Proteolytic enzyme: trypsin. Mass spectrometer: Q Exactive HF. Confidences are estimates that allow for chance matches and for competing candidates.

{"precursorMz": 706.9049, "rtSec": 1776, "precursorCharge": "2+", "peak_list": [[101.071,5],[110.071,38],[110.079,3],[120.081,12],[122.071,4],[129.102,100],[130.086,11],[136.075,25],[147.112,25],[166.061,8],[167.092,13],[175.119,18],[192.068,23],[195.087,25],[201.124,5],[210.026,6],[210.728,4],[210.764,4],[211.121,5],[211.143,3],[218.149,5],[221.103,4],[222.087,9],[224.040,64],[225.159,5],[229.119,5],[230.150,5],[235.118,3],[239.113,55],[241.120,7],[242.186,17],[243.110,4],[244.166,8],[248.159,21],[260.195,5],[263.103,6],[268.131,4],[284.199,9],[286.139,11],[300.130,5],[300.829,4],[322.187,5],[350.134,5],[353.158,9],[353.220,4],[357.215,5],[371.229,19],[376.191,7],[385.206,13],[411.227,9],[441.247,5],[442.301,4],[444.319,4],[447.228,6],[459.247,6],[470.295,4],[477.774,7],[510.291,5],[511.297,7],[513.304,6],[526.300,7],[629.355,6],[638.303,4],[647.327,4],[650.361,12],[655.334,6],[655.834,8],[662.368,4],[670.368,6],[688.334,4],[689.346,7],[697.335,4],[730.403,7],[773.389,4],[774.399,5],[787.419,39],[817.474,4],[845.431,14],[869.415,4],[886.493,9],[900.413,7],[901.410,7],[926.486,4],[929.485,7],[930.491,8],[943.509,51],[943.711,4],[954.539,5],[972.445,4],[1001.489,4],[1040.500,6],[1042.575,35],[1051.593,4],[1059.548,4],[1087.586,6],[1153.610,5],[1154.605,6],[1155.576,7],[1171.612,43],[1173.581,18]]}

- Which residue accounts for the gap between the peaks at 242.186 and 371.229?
  Here the gap is 129.043, a match for glutamate (E) with its residue mass of 129.043.

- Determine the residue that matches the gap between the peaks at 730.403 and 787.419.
  Gap: 57.016 | Match: glycine (G) | Residue mass: 57.021

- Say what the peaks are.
  110.071 -> imm. H, 120.081 -> imm. F, 175.119 -> y1, 225.159 -> b2-17, 242.186 -> b2, 268.131 -> internal EVG-18, 286.139 -> internal EVG, 322.187 -> y2, 353.220 -> b3-18, 357.215 -> internal KEV, 371.229 -> b3, 385.206 -> y7-18(2+), 442.301 -> a4, 459.247 -> y3, 470.295 -> b4, 510.291 -> b5-17, 629.355 -> y5, 650.361 -> y12(2+), 730.403 -> y6, 787.419 -> y7, 886.493 -> y8, 926.486 -> y9-17, 943.509 -> y9, 1042.575 -> y10, 1153.610 -> y11-18, 1154.605 -> y11-17, 1171.612 -> y11

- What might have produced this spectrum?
  LKEVGVGTGLHFR 0.99